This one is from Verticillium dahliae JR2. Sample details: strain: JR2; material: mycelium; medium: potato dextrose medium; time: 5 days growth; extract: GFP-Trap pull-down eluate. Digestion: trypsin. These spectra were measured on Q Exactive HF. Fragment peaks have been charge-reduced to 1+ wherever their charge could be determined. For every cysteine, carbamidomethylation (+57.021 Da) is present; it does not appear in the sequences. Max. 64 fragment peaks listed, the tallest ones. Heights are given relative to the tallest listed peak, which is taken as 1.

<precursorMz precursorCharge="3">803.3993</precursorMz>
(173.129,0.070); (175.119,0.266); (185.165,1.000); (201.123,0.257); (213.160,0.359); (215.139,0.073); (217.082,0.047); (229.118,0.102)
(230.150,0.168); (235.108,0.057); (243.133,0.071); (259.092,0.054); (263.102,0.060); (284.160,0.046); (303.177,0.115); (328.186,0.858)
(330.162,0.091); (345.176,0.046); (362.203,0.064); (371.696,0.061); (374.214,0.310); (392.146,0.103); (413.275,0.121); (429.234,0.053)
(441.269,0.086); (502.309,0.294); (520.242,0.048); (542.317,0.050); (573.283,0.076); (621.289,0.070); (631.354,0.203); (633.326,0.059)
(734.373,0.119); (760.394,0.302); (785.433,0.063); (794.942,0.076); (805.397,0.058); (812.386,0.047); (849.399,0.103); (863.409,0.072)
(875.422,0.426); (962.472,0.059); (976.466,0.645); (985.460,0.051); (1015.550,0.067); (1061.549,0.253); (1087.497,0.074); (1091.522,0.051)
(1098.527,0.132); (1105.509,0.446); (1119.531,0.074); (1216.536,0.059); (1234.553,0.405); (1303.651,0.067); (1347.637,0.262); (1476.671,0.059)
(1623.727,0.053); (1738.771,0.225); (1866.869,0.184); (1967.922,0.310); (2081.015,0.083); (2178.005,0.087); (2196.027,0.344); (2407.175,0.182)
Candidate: LVDITKDFELEETDEEKAQR
Certainty: 99%
Mods: none; Elemental formula: C103H166N26O40; Backbone bonds with an ion: 18 of 19; Observed mass: 2407.176 Da; Stretches of unproven order: L1-V2
Peak assignments: 175.12 (y1+), 185.17 (a2+), 201.12 (internal DI-CO), 213.16 (b2+), 215.14 (internal IT), 217.08 (internal TD), 229.12 (internal DI), 230.15 (internal TK), 235.11 (internal DF-CO), 243.13 (internal EL), 259.09 (internal EE), 263.10 (internal DF), 303.18 (y2+), 328.19 (b3+), 345.18 (internal TKD), 371.70 (y6-H2O++), 374.21 (y3+), 392.15 (internal DFE), 413.28 (a4+), 429.23 (internal VDIT), 441.27 (b4+), 502.31 (y4+), 520.24 (internal KDFE), 542.32 (b5+), 631.35 (y5+), 760.39 (y6+), 785.43 (b7+), 875.42 (y7+), 976.47 (y8+), 1061.55 (b9+), 1087.50 (y9-H2O+), 1098.53 (y18++), 1105.51 (y9+), 1216.54 (y10-H2O+), 1234.55 (y10+), 1347.64 (y11+), 1476.67 (y12+), 1738.77 (y14+), 1866.87 (y15+), 1967.92 (y16+), 2081.02 (y17+), 2178.01 (y18-H2O+), 2196.03 (y18+)